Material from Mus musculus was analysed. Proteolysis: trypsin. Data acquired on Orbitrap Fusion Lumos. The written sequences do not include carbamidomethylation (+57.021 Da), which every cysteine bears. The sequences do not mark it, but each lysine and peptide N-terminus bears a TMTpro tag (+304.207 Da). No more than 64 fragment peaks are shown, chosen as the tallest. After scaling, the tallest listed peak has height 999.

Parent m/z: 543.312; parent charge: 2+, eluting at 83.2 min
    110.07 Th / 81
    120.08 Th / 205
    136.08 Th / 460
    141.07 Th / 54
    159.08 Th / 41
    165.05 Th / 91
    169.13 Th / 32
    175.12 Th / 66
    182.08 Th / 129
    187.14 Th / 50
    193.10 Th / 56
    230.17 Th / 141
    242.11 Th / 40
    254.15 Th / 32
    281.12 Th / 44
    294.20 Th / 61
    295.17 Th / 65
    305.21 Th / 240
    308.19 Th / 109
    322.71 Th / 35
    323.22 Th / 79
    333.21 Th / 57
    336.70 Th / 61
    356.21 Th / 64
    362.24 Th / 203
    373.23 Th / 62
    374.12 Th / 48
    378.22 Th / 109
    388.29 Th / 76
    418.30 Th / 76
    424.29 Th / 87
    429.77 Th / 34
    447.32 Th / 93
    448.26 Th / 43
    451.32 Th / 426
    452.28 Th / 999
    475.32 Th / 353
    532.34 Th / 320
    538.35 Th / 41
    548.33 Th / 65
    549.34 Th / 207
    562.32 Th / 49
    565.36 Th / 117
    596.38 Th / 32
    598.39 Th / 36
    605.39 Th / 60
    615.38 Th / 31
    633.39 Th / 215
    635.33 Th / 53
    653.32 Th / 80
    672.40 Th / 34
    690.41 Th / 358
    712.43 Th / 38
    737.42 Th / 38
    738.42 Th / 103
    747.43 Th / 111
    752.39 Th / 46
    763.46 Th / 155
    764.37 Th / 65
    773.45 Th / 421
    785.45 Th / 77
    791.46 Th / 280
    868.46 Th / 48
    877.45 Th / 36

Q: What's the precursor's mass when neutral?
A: M = (m/z − 1.00728) × 2 = 1084.609 Da.

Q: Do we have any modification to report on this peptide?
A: No, there is none to report.

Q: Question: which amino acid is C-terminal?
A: Y, that is, tyrosine.

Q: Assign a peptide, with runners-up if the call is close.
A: GLGTGTLY (0.99)

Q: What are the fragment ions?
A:
| m/z | ion |
|---|---|
| 182.08 | y1 |
| 295.17 | y2 |
| 362.24 | b1 |
| 475.32 | b2 |
| 532.34 | b3 |
| 633.39 | b4 |
| 690.41 | b5 |
| 791.46 | b6 |
| 615.38 | b4-H2O |
| 672.40 | b5-H2O |
| 773.45 | b6-H2O |
| 447.32 | a2 |
| 605.39 | a4 |
| 763.46 | a6 |
| 136.08 | imm Y |
| 305.21 | whole tag |

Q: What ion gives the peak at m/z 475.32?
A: m/z: 475.32 | Ion: b2 | Description: the first 2 residues (GL), charge 1+

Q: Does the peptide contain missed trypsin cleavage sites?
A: None present.

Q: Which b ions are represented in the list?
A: b1, b2, b3, b4, b5 and b6.

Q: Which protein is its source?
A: Methylosome subunit pICln (Clns1a, Q61189), residues 31 to 38 (shared; other genes: 1).